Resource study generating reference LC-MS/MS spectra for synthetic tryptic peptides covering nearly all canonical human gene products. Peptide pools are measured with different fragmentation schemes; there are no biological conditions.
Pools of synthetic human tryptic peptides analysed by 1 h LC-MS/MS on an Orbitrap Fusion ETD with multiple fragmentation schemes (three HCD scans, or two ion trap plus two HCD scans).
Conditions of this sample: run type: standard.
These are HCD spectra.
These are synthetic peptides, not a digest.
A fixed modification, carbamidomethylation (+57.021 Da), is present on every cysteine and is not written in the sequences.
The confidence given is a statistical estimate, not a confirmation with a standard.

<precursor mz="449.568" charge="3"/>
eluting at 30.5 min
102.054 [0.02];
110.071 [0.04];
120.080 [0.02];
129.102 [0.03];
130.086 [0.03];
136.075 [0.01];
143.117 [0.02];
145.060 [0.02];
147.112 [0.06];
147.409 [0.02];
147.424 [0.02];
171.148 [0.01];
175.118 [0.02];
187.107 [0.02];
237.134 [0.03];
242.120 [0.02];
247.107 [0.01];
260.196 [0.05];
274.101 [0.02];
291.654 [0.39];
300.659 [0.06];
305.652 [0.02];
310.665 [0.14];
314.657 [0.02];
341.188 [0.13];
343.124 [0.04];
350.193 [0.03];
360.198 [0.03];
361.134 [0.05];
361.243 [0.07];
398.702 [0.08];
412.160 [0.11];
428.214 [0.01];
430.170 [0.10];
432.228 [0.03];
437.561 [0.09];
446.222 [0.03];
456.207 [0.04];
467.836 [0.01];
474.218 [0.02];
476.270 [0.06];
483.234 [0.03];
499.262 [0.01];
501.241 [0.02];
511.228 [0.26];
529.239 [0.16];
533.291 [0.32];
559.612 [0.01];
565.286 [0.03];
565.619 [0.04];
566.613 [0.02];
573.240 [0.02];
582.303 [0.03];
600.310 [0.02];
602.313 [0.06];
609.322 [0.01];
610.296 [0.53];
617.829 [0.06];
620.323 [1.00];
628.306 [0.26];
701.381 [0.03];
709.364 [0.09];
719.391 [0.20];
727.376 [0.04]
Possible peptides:
1. EYHVVVSGDTIK [99%]
Calculated mass: 1345.6878 Da
Intensity explained: 76%
Observed mass: 1345.682 Da
Order taken from the database: Y2-H3
Fragment matches: y6 at 620.323, b5-H2O at 610.296, y5 at 533.291, b4-H2O at 511.228, b5 at 628.306, y7 at 719.391, b4 at 529.239, y6++ at 310.665, b3-H2O at 412.160, b3 at 430.170, b6-H2O at 709.364, b7-H2O++ at 398.702, y3 at 361.243, y6-H2O at 602.313, y1 at 147.112, y4 at 476.270, internal SGDT at 361.134, y2 at 260.196, imm(H) at 110.071, b6 at 727.376, y1-NH3 at 130.086, internal HV at 237.134, y1-H2O at 129.102, y7++ at 360.198, y7-H2O at 701.381, a5 at 600.310, a1 at 102.054, b5-H2O++ at 305.652, internal VS at 187.107, b5++ at 314.657, internal SG at 145.060, internal GDT at 274.101, a4 at 501.241, y11++ at 609.322, imm(Y) at 136.075, internal YHVV at 499.262